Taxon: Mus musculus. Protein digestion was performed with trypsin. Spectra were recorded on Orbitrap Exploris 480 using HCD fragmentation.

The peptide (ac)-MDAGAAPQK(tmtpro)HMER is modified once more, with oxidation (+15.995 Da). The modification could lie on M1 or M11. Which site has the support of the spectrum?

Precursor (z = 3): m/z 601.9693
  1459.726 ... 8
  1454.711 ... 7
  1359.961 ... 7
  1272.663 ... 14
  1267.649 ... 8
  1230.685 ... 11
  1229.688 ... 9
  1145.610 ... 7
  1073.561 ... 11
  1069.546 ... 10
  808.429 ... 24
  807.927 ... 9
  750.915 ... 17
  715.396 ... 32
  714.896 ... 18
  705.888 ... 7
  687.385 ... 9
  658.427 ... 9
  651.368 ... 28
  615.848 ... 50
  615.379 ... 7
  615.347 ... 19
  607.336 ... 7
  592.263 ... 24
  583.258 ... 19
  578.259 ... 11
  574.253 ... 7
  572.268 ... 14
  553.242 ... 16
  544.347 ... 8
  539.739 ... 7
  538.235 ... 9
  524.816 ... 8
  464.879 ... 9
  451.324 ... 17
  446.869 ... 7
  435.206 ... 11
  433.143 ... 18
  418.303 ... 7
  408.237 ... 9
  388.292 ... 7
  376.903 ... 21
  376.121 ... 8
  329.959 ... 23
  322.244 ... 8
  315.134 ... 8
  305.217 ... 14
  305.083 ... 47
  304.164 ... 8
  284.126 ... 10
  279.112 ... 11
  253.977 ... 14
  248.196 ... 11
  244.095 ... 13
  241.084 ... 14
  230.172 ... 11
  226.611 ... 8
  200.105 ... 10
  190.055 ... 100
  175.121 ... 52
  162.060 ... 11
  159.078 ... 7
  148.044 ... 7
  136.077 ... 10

For b1 at 190.055, b2 at 305.083 and y7^2 at 615.347, M1 gives a match and placement on M11 gives none. Answer: M1 ((ac)-M(ox)DAGAAPQK(tmtpro)HMER).

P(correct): 99%
Assignments: 162.060 (a1) | 175.121 (y1) | 190.055 (b1) | 200.105 (int(AGA)) | 241.084 (b2-CH4SO) | 244.095 (int(DAG)) | 304.164 (y2) | 305.083 (b2) | 305.217 (cleaved tag) | 315.134 (int(DAGA)) | 376.121 (b3) | 433.143 (b4) | 435.206 (y3) | 572.268 (y4) | 615.347 (y7^2) | 658.427 (int(PQK(tmtpro))) | 705.888 (y10-H2O^2) | 714.896 (y10^2) | 807.927 (y12^2) | 1229.688 (y7) | 1230.685 (y7+i)